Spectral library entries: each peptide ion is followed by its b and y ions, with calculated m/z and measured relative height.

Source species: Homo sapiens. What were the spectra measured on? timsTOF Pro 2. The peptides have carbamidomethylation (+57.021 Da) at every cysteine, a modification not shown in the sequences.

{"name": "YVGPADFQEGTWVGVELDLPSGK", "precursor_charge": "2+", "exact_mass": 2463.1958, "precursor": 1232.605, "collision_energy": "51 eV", "mass": [204.134, 388.219, 501.303, 603.277, 616.330, 729.414, 750.346, 858.457, 878.404, 1007.447, 1014.547, 1113.615, 1165.516, 1299.694, 1450.664], "I": [54.2, 61.0, 81.3, 35.6, 60.2, 53.4, 50.0, 24.6, 27.1, 32.2, 100.0, 44.9, 18.6, 29.7, 30.5], "label": ["y2", "y4", "y5", "b6", "y6", "y7", "b7", "y8", "b8", "b9", "y10", "y11", "b11", "y12", "b13"]}

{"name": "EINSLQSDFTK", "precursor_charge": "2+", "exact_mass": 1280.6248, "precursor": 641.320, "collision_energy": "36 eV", "mass": [357.177, 395.229, 444.209, 510.256, 597.288, 725.346, 838.430, 925.463, 1039.505], "I": [67.5, 5.8, 68.2, 39.6, 54.5, 55.9, 100.0, 76.6, 87.6], "label": ["b3", "y3", "b4", "y4", "y5", "y6", "y7", "y8", "y9"]}

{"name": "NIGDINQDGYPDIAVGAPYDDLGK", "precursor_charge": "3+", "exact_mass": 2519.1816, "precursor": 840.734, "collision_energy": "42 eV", "mass": [317.218, 400.183, 404.198, 432.245, 513.267, 547.272, 627.310, 710.336, 715.862, 755.368, 807.388, 870.395, 878.425, 927.417, 935.447, 1034.515, 1090.480, 1105.552, 1218.636, 1302.560, 1333.663, 1415.644, 1430.716, 1486.681], "I": [33.1, 12.5, 32.2, 19.6, 35.7, 35.4, 29.6, 19.9, 29.9, 35.4, 100.0, 18.7, 51.5, 32.8, 59.5, 7.1, 32.2, 29.3, 16.4, 29.3, 12.2, 16.4, 25.4, 13.5], "label": ["y3", "b4", "y7++", "y4", "b5", "y5", "b6", "y6", "y14++", "b7", "y7", "b8", "y8", "b9", "y9", "y10", "b10", "y11", "y12", "b12", "y13", "b13", "y14", "b14"]}

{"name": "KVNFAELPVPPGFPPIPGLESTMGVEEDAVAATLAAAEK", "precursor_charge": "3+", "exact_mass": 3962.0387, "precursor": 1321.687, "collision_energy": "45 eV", "mass": [489.267, 489.282, 703.398, 795.938, 838.414, 852.480, 944.541, 986.059, 998.567, 1130.554, 1235.623, 1288.185, 1352.706, 1434.720, 1595.312], "I": [40.4, 87.5, 100.0, 95.2, 69.2, 80.8, 71.1, 8.7, 76.9, 63.5, 76.9, 76.0, 69.2, 21.2, 39.4], "label": ["y5", "b4", "y7", "b15++", "y17++", "b16++", "y10", "b19++", "b9", "y23++", "y25++", "b25++", "b26++", "y29++", "b31++"]}

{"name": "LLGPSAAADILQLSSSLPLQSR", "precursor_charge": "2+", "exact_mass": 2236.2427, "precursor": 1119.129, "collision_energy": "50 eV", "mass": [390.210, 468.282, 539.319, 600.346, 610.356, 681.393, 713.430, 796.420, 800.462, 887.495, 909.504, 974.527, 1022.588, 1087.611, 1150.647, 1215.669, 1263.731, 1328.753, 1350.763, 1556.864], "I": [21.6, 53.8, 76.6, 100.0, 22.8, 62.5, 39.8, 48.5, 44.4, 38.0, 22.8, 22.8, 43.8, 63.1, 5.3, 23.4, 16.4, 26.3, 50.9, 16.4], "label": ["y3", "b5", "b6", "y5", "b7", "b8", "y6", "b9", "y7", "y8", "b10", "y9", "b11", "y10", "b12", "y11", "b13", "y12", "b14", "y14"]}

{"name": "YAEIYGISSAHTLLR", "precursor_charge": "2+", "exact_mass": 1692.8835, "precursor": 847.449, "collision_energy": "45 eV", "mass": [235.108, 364.150, 477.234, 639.394, 640.298, 697.319, 710.431, 797.463, 884.495, 997.579, 1054.600, 1217.664, 1330.748, 1459.790], "I": [100.0, 35.1, 57.5, 77.6, 60.6, 9.6, 45.8, 74.5, 50.0, 62.7, 53.2, 46.8, 50.0, 55.3], "label": ["b2", "b3", "b4", "y5", "b5", "b6", "y6", "y7", "y8", "y9", "y10", "y11", "y12", "y13"]}

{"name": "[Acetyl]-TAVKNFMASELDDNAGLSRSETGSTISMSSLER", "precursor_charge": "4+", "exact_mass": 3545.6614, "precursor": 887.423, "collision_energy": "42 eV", "mass": [504.278, 561.268, 584.287, 591.310, 634.811, 699.332, 825.377, 949.468, 992.487, 1110.546, 1140.034, 1219.069, 1262.585, 1268.615, 1357.133, 1422.653], "I": [100.0, 6.7, 60.4, 56.0, 70.9, 89.6, 38.1, 35.1, 23.1, 44.8, 85.1, 65.7, 94.8, 63.4, 51.5, 56.0], "label": ["y4", "b10++", "y11++", "y5", "y12++", "y13++", "b15++", "y18++", "b9", "y10", "b21++", "b23++", "b24++", "y12", "y26++", "y27++"]}

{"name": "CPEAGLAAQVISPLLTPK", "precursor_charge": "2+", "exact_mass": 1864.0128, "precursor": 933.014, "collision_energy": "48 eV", "mass": [258.091, 345.213, 387.133, 458.170, 458.297, 515.192, 628.276, 668.434, 699.313, 755.466, 770.350, 868.550, 898.409, 967.619, 997.477, 1095.677, 1110.561, 1166.714, 1197.593, 1237.751, 1478.894, 1621.862], "I": [43.9, 79.7, 81.3, 61.0, 65.0, 8.9, 100.0, 44.7, 70.8, 68.3, 15.4, 71.5, 60.2, 73.2, 78.9, 61.0, 30.1, 64.2, 68.3, 28.5, 42.3, 43.9], "label": ["b2", "y3", "b3", "b4", "y4", "b5", "b6", "y6", "b7", "y7", "b8", "y8", "b9", "y9", "b10", "y10", "b11", "y11", "b12", "y12", "y15", "b16"]}

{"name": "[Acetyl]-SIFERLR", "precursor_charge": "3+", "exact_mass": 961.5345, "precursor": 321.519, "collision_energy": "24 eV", "mass": [222.656, 287.177, 288.203, 417.253, 444.304, 519.245, 573.347, 675.346], "I": [100.0, 29.3, 29.6, 35.8, 15.6, 28.7, 17.6, 26.0], "label": ["y3++", "y4++", "y2", "y6++", "y3", "b4", "y4", "b5"]}

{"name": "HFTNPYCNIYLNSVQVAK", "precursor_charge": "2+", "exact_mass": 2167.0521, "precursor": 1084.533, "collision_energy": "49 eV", "mass": [285.135, 317.218, 386.182, 445.277, 500.225, 544.345, 745.420, 760.341, 858.504, 1021.568, 1034.415, 1147.499, 1248.695, 1310.562], "I": [63.9, 64.8, 62.9, 48.1, 100.0, 63.9, 41.7, 44.4, 33.3, 52.8, 29.6, 47.2, 41.7, 50.0], "label": ["b2", "y3", "b3", "y4", "b4", "y5", "y7", "b6", "y8", "y9", "b8", "b9", "y11", "b10"]}

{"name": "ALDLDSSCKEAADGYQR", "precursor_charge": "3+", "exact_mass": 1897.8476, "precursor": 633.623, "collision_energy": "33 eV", "mass": [300.155, 523.262, 528.266, 638.289, 686.302, 709.326, 743.815, 780.363, 800.357, 857.870, 909.406, 914.413, 1119.499, 1599.707], "I": [19.3, 28.7, 47.3, 38.0, 31.3, 40.0, 94.7, 78.0, 74.7, 100.0, 77.3, 52.7, 26.7, 6.0], "label": ["b3", "y4", "b5", "y5", "y12++", "y6", "y13++", "y7", "y14++", "y15++", "y8", "y16++", "b10", "y14"]}

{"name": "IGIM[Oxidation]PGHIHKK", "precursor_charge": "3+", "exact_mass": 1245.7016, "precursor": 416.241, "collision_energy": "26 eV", "mass": [412.267, 482.263, 567.316, 816.484, 835.449, 963.519], "I": [38.7, 48.4, 100.0, 47.3, 29.0, 18.3], "label": ["y3", "y8++", "y10++", "y7", "b8", "y8"]}

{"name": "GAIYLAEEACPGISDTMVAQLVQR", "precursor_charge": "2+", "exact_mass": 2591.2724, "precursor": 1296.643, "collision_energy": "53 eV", "mass": [303.178, 402.246, 405.213, 589.334, 643.389, 714.426, 718.377, 813.494, 847.420, 918.457, 1078.487, 1160.609, 1232.562, 1247.641, 1345.646, 1417.747, 1514.800], "I": [50.0, 51.2, 62.6, 59.2, 36.2, 51.2, 48.9, 30.5, 37.4, 51.2, 100.0, 40.8, 29.9, 35.6, 34.5, 40.2, 37.9], "label": ["y2", "y3", "b4", "b6", "y5", "y6", "b7", "y7", "b8", "b9", "b10", "y10", "b12", "y11", "b13", "y13", "y14"]}